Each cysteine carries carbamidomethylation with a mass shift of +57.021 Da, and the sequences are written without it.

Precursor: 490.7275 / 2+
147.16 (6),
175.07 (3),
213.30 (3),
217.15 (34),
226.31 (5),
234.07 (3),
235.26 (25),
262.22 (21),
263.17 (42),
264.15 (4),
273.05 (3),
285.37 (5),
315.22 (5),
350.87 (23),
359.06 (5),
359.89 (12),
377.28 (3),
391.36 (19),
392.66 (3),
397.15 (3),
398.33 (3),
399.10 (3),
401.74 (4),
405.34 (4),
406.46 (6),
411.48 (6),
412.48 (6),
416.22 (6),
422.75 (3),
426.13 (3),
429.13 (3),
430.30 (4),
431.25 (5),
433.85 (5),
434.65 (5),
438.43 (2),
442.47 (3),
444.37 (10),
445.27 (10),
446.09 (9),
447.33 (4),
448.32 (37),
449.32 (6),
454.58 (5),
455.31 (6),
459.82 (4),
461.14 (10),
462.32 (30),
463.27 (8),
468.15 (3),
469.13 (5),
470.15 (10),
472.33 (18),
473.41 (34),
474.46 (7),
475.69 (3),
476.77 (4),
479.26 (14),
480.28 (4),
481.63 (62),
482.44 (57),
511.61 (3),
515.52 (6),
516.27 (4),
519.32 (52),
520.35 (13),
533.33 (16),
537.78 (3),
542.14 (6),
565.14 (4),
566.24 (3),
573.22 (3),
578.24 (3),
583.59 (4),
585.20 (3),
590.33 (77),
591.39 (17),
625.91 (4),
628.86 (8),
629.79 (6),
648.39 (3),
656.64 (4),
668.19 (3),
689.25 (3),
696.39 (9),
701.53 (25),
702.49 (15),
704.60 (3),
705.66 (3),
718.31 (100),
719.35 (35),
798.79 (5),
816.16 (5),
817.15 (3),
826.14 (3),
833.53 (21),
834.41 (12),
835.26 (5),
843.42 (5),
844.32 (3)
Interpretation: FDQAAWDK
Estimated probability: 99%
Runners-up: none found
Modifications: none
Chemical formula: C45H61N11O14
Backbone bonds with an ion: 7 of 7
Stretches of unproven order: none
Annotated peaks:
| m/z | ion |
|---|---|
| 147.16 | y1 |
| 235.26 | a2 |
| 262.22 | y2 |
| 263.17 | b2 |
| 350.87 | y6-H2O^2 |
| 359.89 | y6^2 |
| 391.36 | b3 |
| 430.30 | y3-H2O |
| 431.25 | y3-NH3 |
| 445.27 | b4-NH3 |
| 448.32 | y3 |
| 449.32 | y3 13C |
| 462.32 | b4 |
| 463.27 | b4 13C |
| 481.63 | p-H2O^2 |
| 519.32 | y4 |
| 520.35 | y4 13C |
| 533.33 | b5 |
| 590.33 | y5 |
| 591.39 | y5 13C |
| 718.31 | y6 |
| 833.53 | y7 |

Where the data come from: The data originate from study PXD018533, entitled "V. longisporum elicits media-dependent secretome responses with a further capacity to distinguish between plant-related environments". Biological source: Verticillium longisporum. The study compares the secreted proteins (exoproteome) of the vascular plant pathogen Verticillium longisporum grown in different media, including non-plant media, pectin-rich simulated xylem medium and xylem sap extracted from Brassica napus. Pre-grown mycelium was shifted into each medium for four days, and supernatant proteins were analysed by gel-based label-free LC-MS/MS. Sample details: strain: Vl43; material: culture supernatant (exoproteome); medium: simulated xylem medium; time: 4 days in test medium after 4 days pre-culture. Cleavage enzyme: trypsin. Instrument: LTQ Orbitrap Velos (fragmentation by CID). MS2 resolution: low (0.5 m/z tolerance).